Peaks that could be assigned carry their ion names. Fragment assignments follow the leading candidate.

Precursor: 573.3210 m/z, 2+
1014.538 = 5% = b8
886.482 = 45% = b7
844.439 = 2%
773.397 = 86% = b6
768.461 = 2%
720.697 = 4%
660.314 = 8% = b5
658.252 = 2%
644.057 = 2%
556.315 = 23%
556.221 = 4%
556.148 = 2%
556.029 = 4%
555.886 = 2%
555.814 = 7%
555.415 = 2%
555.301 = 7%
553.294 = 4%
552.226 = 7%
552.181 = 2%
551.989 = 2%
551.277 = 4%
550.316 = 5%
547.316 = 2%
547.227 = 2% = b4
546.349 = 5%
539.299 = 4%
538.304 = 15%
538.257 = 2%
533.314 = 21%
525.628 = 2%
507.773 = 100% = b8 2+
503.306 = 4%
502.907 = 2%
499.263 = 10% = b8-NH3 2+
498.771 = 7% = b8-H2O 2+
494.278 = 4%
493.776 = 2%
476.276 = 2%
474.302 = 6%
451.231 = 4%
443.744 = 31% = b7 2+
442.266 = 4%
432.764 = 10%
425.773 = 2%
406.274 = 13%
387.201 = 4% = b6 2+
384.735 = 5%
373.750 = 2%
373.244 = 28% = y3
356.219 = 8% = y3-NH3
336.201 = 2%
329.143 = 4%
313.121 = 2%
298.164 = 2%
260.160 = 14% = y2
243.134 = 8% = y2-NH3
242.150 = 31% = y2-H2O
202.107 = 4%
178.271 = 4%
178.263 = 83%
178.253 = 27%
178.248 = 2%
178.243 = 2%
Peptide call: RQDM[Oxidation]LILQI
Chance of being right: 0.99
Close rivals: -
Modifications: oxidation on M4
Intensity explained: 54%
Bonds covered: 5 of 8
Protein match: Phosphatidylinositol 4,5-bisphosphate 3-kinase catalytic subunit gamma isoform (PIK3CG, P48736)
Location: 839-847
Residues whose order the peaks leave open: R1-M4

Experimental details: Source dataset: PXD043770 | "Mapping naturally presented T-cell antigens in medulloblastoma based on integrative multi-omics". The sample derives from Homo sapiens. Sample details: material: brain tumor tissue; clinical group: medulloblastoma; extract: HLA class I immunoprecipitation (W6/32). No protease digestion was performed before the peptides were measured. Measured on Orbitrap Fusion Lumos (CID).